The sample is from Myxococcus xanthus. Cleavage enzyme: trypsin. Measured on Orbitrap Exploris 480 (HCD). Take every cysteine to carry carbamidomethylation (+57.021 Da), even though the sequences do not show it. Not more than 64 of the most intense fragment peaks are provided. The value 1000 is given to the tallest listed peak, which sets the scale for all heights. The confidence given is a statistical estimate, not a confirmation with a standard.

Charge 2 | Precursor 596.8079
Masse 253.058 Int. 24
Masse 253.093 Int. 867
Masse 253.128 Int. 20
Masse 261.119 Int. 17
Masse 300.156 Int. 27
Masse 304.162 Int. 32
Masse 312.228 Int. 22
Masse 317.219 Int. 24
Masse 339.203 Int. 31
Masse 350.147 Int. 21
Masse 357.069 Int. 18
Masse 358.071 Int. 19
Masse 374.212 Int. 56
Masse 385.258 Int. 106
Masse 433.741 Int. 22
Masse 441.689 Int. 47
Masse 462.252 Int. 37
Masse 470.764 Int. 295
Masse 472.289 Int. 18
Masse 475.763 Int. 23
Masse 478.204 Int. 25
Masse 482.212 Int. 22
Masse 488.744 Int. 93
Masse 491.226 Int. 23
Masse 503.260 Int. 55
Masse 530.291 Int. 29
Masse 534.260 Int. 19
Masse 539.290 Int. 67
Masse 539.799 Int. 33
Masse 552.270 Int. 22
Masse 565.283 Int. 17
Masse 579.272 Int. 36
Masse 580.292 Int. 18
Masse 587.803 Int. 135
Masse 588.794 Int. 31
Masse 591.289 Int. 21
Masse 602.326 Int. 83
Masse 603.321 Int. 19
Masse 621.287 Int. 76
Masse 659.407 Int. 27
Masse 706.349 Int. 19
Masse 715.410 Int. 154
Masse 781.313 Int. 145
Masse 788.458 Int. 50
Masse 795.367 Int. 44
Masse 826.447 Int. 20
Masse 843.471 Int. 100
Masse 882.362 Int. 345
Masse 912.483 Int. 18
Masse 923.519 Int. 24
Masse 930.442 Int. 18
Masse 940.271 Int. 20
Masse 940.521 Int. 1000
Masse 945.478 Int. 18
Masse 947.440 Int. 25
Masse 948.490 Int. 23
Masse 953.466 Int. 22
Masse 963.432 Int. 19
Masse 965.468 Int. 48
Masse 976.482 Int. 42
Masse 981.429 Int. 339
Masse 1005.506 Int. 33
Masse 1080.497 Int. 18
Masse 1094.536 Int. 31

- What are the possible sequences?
  DHPQLVEAQR (prob. 99%)

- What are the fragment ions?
  y8 = 940.521, b2 = 253.093, y8++ = 470.764, y6 = 715.410, p-H2O++ = 587.803, y7 = 843.471, y5 = 602.326, y9++ = 539.290, y3 = 374.212, y4 = 503.260, y8-NH3++ = 462.252, int. PQL = 339.203, y9-H2O++ = 530.291, int. VEA = 300.156, b4 = 478.204, b3 = 350.147, b5 = 591.289, y7-NH3 = 826.447
Likely interfering peptide: VLVTCSTEER (2+, m/z 597.30): y2 = 304.162, b3 = 312.228, y5 = 621.287, y6 = 781.313, y7 = 882.362, y8 = 981.429